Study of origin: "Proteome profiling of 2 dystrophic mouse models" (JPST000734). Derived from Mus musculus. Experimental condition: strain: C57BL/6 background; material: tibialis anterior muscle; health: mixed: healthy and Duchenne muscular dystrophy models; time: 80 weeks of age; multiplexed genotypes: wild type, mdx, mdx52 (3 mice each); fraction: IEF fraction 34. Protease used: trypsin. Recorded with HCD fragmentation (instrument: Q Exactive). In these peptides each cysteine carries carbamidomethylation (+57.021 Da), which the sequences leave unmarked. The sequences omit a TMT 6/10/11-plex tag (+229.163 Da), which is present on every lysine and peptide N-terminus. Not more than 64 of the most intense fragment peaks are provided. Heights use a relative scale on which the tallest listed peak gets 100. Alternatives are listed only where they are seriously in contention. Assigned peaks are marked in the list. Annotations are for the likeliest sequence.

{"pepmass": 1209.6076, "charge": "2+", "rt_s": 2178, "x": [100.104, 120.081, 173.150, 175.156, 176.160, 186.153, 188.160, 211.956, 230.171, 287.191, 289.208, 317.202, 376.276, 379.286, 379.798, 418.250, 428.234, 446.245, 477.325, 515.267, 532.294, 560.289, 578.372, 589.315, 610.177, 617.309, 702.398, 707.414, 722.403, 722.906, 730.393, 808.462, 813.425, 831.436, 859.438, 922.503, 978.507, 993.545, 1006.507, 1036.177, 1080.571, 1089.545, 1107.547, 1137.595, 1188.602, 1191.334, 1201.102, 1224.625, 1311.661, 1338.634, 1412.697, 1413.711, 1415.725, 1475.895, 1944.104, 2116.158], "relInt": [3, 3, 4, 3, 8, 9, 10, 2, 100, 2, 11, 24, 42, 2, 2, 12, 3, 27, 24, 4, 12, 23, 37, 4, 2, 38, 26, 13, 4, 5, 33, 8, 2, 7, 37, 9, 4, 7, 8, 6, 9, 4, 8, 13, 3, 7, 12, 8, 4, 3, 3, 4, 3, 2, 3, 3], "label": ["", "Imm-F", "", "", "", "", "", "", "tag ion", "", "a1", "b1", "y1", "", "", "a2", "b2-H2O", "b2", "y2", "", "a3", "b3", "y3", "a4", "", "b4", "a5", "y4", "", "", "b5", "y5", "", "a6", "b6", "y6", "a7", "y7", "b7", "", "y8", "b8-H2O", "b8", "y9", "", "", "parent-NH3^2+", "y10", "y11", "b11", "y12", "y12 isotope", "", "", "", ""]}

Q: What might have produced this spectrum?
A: SENGLEFTSSGSANTETTK (confident)

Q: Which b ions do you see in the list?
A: b1, b2, b3, b4, b5, b6, b7, b8 and b11.

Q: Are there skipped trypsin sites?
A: Missed sites: 0.

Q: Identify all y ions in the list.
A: y1, y2, y3, y4, y5, y6, y7, y8, y9, y10, y11 and y12.